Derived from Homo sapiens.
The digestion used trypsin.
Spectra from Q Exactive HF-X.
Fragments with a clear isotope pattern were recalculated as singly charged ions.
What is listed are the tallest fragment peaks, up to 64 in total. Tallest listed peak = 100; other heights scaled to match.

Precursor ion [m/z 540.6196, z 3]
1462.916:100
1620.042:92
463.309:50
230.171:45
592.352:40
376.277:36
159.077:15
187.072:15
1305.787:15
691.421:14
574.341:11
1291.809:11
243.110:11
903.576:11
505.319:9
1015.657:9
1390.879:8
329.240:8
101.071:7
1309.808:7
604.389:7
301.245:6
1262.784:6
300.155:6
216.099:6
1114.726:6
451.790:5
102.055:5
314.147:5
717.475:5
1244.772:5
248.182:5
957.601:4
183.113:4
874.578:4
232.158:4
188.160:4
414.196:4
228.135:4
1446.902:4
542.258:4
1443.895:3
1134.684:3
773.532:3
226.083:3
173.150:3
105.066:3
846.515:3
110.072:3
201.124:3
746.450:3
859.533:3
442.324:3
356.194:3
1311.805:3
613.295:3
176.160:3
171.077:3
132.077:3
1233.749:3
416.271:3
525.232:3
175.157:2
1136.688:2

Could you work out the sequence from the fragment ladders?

A neutral mass of 1618.837 Da follows from the precursor at m/z 540.6196 with charge 3+.

From a start of water plus a proton (19.018), the y ions read from the C-terminal end:
y1 376.277: +357.259 = K(+229.16)
y2 463.309: +87.032 = S
y3 592.352: +129.043 = E
y4 691.421: +99.069 = V
What is left from the last y ion to MH+: 928.42 = residues not identified by this step

The b series is read from the N-terminus and starts from a proton (1.007):
b? 187.072: +186.065 = tentatively W, or A + D, or E + G, order unknown
b? 300.155: +113.083 = L/I
b? 414.196: +114.041 = N
b? 542.258: +128.062 = Q
b? 613.295: +71.037 = A

b 613.295 plus y 691.421 differs from the neutral mass plus two protons by 316.14 = tentatively C(+57.02) + R, order unknown

What the steps support is [186.065 Da]LNQA[316.14 Da]VESK[TMT6plex]; they leave the rest open. Mass does not tell L from I, so L stands for either.

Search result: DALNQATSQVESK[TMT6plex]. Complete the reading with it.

The gap of 186.065 is DA, calculated 186.064.
The gap of 316.14 is TSQ, calculated 316.138.
Peptide mass: 1618.837 Da (calculated).

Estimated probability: 99%
Ion assignments: 376.277 -> y1, 463.309 -> y2, 232.158 -> y2^2, 592.352 -> y3, 691.421 -> y4, 187.072 -> b2, 300.155 -> b3, 414.196 -> b4, 542.258 -> b5, 613.295 -> b6, 574.341 -> y3-H2O, 525.232 -> b5-NH3, 159.077 -> a2, 314.147 -> NQA internal, 356.194 -> LNQ internal, 101.071 -> Q immonium, 102.055 -> E immonium, 230.171 -> intact tag